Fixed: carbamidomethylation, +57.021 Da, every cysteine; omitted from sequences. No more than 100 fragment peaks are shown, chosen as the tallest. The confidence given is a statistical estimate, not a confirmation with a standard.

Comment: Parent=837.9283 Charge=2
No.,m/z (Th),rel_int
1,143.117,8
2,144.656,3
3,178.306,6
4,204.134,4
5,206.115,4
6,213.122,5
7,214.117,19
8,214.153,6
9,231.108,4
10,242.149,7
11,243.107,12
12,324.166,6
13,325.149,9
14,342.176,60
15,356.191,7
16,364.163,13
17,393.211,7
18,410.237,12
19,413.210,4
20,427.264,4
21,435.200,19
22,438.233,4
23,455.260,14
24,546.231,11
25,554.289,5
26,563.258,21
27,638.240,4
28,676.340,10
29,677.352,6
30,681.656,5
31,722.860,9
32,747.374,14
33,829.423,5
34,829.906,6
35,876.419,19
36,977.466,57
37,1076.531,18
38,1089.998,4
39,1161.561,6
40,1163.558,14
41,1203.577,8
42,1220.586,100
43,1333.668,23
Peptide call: unidentified
Measured neutral mass: 1673.842 Da

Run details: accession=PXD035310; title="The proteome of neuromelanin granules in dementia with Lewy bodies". This one is from Homo sapiens. The proteins underwent trypsin digestion. Instrument: Orbitrap Fusion Lumos (fragmentation by HCD).